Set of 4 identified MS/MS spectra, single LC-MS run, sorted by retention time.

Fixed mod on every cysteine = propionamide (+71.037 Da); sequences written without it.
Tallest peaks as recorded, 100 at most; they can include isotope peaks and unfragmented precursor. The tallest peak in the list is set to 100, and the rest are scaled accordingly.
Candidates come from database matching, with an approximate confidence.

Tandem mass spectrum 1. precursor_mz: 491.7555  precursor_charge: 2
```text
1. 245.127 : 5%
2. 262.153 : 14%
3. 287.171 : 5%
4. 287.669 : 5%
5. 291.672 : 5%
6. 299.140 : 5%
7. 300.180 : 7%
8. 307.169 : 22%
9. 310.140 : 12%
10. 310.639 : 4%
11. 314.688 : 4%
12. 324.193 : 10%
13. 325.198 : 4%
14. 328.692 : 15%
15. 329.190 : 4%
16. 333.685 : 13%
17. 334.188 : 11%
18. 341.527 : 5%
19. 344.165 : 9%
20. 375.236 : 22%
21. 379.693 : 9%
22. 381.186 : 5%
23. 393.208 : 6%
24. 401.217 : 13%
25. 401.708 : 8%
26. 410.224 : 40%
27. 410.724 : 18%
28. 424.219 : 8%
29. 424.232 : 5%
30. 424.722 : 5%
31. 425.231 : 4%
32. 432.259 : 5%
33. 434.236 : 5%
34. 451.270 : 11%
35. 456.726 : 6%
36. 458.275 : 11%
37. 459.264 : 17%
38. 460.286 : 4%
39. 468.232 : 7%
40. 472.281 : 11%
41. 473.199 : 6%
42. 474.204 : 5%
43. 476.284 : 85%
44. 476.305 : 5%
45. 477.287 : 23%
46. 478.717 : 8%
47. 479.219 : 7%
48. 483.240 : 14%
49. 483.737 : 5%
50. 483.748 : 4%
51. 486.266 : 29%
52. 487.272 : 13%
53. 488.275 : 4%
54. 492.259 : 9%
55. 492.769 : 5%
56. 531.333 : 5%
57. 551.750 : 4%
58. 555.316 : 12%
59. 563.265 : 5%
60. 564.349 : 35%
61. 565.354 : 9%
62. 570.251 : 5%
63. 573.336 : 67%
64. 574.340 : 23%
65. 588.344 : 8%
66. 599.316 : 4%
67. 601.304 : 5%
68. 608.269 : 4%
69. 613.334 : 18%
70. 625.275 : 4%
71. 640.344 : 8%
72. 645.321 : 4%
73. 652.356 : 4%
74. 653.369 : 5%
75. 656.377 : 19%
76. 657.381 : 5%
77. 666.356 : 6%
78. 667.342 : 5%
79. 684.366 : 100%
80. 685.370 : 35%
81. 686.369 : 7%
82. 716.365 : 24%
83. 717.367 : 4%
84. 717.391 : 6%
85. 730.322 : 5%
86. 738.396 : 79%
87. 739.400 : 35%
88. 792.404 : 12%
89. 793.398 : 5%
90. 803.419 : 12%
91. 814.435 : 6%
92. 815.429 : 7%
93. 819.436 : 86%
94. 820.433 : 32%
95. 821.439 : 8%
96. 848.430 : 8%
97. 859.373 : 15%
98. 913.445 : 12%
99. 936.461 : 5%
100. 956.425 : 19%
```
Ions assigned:
- 262.153: y(2) +SR
- 375.236: y(3) +I
- 476.284: y(4) +T
- 573.336: y(5) +P
- 287.171: y(5)^2+
- 656.377: y(6) +T[Dehydrated]
- 328.692: y(6)^2+
- 819.436: y(7) +Y
- 410.224: y(7)^2+
- 608.269: b(5)
- 245.127: y(2)-17
- 458.275: y(4)-18
- 459.264: y(4)-17
- 555.316: y(5)-18
- 401.217: y(7)-18^2+
- 401.708: y(7)-17^2+
- 299.140: a(2)
- 483.240: precursor-17^2+
- 410.724: y(7)^2+ M+1
- 477.287: y(4) M+1
- 483.737: precursor-17^2+ M+1
- 574.340: y(5) M+1
- 657.381: y(6) M+1
- 820.433: y(7) M+1
- 821.439: y(7) M+2
Hits: {"YYT[Dehydrated]PTISR": 0.90}
PTMs: dehydration on T3 | Theoretical neutral mass: 981.4920 Da | Explained intensity: 40% | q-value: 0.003 | Source protein: Proteasome subunit beta type-2 (PSMB2, P49721) | Precursor neutral mass: 981.496 Da

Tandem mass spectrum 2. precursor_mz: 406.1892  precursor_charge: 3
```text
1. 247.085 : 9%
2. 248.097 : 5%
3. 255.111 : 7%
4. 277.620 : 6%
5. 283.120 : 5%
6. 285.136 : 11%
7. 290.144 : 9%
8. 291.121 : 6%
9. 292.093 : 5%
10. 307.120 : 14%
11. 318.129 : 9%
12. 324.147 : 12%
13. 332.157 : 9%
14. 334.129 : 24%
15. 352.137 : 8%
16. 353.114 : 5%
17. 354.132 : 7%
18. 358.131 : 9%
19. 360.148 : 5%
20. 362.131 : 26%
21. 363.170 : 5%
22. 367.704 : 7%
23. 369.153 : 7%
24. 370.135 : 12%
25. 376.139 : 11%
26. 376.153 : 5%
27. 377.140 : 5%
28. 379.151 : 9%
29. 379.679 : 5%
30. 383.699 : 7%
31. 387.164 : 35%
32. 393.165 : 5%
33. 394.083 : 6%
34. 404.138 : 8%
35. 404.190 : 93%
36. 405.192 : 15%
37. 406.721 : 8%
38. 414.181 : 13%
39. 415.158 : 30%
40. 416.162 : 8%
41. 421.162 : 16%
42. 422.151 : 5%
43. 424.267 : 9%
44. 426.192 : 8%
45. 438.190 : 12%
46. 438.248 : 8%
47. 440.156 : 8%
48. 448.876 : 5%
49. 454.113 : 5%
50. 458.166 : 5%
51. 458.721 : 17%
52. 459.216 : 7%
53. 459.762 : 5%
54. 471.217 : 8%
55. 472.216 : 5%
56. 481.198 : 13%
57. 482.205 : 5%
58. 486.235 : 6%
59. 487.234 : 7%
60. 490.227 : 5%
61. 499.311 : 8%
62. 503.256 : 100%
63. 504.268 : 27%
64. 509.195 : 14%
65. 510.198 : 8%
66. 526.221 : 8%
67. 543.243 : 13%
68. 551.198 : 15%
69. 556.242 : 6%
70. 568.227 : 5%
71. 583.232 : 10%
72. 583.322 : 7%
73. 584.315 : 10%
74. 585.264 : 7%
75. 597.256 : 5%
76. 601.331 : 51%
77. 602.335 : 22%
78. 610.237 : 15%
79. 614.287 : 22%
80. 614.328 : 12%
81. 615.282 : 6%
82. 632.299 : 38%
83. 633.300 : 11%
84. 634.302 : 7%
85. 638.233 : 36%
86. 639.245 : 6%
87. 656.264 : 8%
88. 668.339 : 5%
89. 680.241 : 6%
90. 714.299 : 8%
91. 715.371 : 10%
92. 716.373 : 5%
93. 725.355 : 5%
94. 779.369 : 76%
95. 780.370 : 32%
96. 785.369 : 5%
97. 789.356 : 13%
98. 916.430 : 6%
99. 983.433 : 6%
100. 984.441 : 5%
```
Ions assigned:
- 290.144: y(2) +DR
- 404.190: y(3) +N
- 503.256: y(4) +V
- 632.299: y(5) +E
- 779.369: y(6) +F
- 916.430: y(7) +H
- 458.721: y(7)^2+
- 438.190: b(3) +NWH
- 585.264: b(4) +F
- 714.299: b(5) +E
- 387.164: y(3)-17
- 486.235: y(4)-17
- 614.287: y(5)-18
- 615.282: y(5)-17
- 543.243: y(8)-17^2+
- 283.120: b(2)-18
- 421.162: b(3)-17
- 568.227: b(4)-17
- 414.181: int HFE
- 471.217: int WHF
- 490.227: int FEVN
- 405.192: y(3) M+1
- 472.216: int WHF M+1
- 633.300: y(5) M+1
- 634.302: y(5) M+2
- 780.370: y(6) M+1
Hits: {"NWHFEVNDR": 0.99}
PTMs: none | Theoretical neutral mass: 1215.5421 Da | Explained intensity: 44% | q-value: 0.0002 | Source protein: Major vault protein (MVP, Q14764) | Precursor neutral mass: 1215.546 Da

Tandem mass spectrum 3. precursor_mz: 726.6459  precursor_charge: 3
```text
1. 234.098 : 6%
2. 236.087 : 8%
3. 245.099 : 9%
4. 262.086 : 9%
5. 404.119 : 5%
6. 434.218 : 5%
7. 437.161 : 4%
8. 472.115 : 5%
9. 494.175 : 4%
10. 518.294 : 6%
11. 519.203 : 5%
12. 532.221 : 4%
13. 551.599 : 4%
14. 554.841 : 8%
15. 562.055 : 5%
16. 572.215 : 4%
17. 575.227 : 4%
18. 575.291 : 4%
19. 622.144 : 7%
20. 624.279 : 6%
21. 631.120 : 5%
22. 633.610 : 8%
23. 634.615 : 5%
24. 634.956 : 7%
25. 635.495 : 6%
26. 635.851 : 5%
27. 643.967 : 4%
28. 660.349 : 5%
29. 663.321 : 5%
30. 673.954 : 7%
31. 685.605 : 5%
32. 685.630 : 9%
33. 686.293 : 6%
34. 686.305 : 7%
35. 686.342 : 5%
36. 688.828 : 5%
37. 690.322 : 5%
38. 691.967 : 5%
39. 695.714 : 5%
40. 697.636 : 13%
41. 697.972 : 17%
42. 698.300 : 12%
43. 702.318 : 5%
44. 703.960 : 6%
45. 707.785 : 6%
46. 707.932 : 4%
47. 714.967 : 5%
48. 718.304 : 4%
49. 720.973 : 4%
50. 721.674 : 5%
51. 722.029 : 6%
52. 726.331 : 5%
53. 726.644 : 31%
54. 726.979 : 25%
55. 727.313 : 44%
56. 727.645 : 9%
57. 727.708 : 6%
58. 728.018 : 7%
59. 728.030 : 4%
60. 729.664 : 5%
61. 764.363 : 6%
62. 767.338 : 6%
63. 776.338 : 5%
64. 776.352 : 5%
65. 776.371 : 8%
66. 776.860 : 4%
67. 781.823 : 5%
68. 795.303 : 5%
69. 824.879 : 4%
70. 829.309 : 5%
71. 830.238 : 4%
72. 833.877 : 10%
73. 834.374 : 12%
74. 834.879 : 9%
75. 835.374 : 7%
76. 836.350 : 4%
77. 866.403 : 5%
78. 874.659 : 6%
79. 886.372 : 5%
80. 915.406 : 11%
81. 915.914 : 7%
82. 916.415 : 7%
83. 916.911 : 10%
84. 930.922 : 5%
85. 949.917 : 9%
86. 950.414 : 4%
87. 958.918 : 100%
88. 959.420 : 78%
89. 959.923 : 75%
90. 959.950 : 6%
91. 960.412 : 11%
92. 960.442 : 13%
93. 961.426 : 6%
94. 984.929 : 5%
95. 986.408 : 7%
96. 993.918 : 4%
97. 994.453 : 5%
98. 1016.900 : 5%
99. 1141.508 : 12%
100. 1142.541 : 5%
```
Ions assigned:
- 663.321: y(5)
- 764.363: y(6) +T
- 994.453: y(8) +ET
- 1141.508: y(9) +F
- 690.322: y(11)^2+ +TH
- 776.352: y(13)^2+ +AT
- 833.877: y(14)^2+ +D
- 915.406: y(15)^2+ +Y
- 958.918: y(16)^2+ +S
- 697.636: y(17)^3+ +C
- 262.086: b(2) +SC
- 519.203: b(9)^2+
- 707.785: b(12)^2+ +FET
- 824.879: y(14)-18^2+
- 949.917: y(16)-18^2+
- 494.175: b(4)-18
- 720.973: precursor-17^3+
- 726.644: precursor^3+
- 697.972: y(17)^3+ M+1
- 698.300: y(17)^3+ M+2
- 726.979: precursor^3+ M+1
- 727.313: precursor^3+ M+2
- 727.645: precursor^3+ M+3
- 776.860: y(13)^2+ M+1
- 834.374: y(14)^2+ M+1
- 834.879: y(14)^2+ M+2
- 835.374: y(14)^2+ M+3
- 915.914: y(15)^2+ M+1
- 916.415: y(15)^2+ M+2
- 916.911: y(15)^2+ M+3
- 950.414: y(16)-18^2+ M+1
- 959.420: y(16)^2+ M+1
- 959.923: y(16)^2+ M+2
Hits: {"SCSYDATTHFETTCNDIK": 0.99}
PTMs: only the fixed ones | Theoretical neutral mass: 2176.9041 Da | Explained intensity: 60% | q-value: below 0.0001 | Source protein: Rab GDP dissociation inhibitor alpha (GDI1, P31150) | Precursor neutral mass: 2176.916 Da

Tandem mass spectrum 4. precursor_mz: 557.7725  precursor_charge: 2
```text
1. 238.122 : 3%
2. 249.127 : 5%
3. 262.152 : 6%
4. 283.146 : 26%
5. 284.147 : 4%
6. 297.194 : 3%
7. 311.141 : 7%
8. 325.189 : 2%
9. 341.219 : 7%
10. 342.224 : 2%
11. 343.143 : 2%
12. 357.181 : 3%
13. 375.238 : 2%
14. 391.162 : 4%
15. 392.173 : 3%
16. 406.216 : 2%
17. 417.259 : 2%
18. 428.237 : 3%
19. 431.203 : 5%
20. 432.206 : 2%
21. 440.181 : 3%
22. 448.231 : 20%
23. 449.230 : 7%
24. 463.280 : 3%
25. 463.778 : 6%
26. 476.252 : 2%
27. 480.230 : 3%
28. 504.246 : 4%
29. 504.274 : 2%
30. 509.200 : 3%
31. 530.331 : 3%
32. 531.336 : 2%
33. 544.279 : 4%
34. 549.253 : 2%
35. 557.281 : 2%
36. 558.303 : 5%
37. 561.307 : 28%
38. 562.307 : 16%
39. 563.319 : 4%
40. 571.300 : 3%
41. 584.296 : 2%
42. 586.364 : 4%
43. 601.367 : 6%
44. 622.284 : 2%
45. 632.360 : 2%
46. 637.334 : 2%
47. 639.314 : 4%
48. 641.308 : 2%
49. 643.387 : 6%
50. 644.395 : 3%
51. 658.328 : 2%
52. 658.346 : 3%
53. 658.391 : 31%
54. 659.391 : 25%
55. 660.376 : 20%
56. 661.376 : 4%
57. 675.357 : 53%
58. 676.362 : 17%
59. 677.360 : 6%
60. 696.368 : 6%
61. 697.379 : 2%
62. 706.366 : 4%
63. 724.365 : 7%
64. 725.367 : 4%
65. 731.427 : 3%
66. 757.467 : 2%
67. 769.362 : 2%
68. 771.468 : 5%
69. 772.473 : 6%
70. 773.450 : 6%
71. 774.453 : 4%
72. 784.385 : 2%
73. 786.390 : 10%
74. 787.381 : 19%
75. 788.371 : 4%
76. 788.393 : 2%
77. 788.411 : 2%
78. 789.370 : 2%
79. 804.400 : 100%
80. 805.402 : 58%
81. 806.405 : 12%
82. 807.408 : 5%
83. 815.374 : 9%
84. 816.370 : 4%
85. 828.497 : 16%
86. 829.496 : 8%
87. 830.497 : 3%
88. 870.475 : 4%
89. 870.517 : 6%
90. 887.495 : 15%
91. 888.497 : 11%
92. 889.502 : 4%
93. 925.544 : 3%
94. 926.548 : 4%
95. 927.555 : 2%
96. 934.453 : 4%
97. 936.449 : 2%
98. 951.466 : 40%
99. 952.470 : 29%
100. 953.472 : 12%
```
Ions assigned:
- 262.152: y(2) +SR
- 448.231: y(3) +W
- 561.307: y(4) +L
- 675.357: y(5) +N
- 804.400: y(6) +E
- 951.466: y(7) +F
- 311.141: b(2) +YF
- 440.181: b(3) +E
- 431.203: y(3)-17
- 544.279: y(4)-17
- 658.328: y(5)-17
- 786.390: y(6)-18
- 787.381: y(6)-17
- 934.453: y(7)-17
- 283.146: a(2)
- 549.253: precursor-17^2+
- 391.162: int FEN
- 504.246: int FENL
- 284.147: a(2) M+1
- 432.206: y(3)-17 M+1
- 449.230: y(3) M+1
- 562.307: y(4) M+1
- 676.362: y(5) M+1
- 677.360: y(5) M+2
- 805.402: y(6) M+1
- 806.405: y(6) M+2
- 807.408: y(6) M+3
- 952.470: y(7) M+1
- 953.472: y(7) M+2
Hits: {"YFENLWSR": 0.99}
PTMs: none | Theoretical neutral mass: 1113.5243 Da | Explained intensity: 59% | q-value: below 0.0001 | Source protein: Calcium/calmodulin-dependent protein kinase type II subunit alpha (CAMK2A, Q9UQM7) | Precursor neutral mass: 1113.530 Da

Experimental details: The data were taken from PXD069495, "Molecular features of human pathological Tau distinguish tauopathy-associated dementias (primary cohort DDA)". Sample species: Homo sapiens. Sample conditions: material: cerebral cortex; clinical group: chronic traumatic encephalopathy; extract: sarkosyl-insoluble fraction. Proteins were subjected to digestion with trypsin. The measurements were made on timsTOF Pro.